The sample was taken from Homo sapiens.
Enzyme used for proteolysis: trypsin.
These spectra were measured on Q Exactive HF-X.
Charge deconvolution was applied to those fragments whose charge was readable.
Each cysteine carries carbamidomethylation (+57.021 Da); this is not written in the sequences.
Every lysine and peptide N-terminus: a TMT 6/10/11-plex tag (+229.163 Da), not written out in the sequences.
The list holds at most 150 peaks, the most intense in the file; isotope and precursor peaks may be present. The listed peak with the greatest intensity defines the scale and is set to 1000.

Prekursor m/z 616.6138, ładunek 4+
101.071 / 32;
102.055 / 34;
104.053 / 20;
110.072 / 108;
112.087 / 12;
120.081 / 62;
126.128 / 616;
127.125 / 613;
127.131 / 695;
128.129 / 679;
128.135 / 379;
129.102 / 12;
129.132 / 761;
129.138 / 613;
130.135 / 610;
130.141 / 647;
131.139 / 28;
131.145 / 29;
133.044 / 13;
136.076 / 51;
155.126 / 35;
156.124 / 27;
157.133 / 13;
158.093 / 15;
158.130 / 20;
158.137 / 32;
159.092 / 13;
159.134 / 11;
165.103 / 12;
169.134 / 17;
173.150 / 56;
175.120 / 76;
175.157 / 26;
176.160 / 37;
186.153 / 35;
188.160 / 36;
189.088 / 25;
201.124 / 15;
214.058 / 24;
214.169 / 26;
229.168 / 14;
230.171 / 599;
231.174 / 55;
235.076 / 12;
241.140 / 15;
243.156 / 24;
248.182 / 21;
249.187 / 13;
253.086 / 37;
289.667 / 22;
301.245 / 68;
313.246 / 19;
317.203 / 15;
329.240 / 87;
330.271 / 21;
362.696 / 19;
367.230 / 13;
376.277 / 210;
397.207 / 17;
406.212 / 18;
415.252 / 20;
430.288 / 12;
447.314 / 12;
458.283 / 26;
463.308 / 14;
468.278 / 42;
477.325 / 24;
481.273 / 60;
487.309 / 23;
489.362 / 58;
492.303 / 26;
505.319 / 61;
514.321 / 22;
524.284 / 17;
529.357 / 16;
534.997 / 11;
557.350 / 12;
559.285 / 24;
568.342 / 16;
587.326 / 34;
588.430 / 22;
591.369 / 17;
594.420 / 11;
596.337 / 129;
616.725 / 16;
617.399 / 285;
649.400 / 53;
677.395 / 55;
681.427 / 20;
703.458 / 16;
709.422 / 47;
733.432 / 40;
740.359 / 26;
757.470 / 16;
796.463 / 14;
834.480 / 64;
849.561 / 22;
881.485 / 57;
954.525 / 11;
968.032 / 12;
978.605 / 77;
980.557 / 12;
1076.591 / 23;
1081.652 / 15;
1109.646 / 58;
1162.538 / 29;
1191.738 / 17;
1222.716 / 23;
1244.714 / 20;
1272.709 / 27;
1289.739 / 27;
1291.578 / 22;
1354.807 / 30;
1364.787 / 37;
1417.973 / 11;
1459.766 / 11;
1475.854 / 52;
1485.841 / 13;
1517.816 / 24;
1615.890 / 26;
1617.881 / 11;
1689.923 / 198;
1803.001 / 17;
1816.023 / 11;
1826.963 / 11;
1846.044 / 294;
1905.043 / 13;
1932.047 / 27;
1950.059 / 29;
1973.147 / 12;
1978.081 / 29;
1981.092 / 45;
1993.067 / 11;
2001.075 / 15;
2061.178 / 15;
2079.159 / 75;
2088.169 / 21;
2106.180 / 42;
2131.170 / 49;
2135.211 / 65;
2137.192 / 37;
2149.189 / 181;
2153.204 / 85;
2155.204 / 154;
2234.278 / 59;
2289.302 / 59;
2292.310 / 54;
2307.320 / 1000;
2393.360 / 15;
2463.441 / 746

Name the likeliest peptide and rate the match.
{"VYKEMYKTDLEK": 0.99}

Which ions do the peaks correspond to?
376.277 → y1
505.319 → y2
733.432 → y4
834.480 → y5
1191.738 → y6
1354.807 → y7
1485.841 → y8
2135.211 → y11
329.240 → b1
492.303 → b2
849.561 → b3
978.605 → b4
1109.646 → b5
1272.709 → b6
1846.044 → b9
2088.169 → b11
487.309 → y2-H2O
301.245 → a1
1081.652 → a5
1244.714 → a6
2463.441 → parent
102.055 → imm. E
104.053 → imm. M
136.076 → imm. Y
230.171 → tag ion
126.128 → reporter
127.125 → reporter
127.131 → reporter
128.129 → reporter
128.135 → reporter
129.132 → reporter
129.138 → reporter
130.135 → reporter
130.141 → reporter
131.139 → reporter
131.145 → reporter
231.174 → tag ion isotope

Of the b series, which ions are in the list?
b1, b2, b3, b4, b5, b6, b9 and b11.

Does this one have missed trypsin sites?
Yes, 2: after K3 and K7.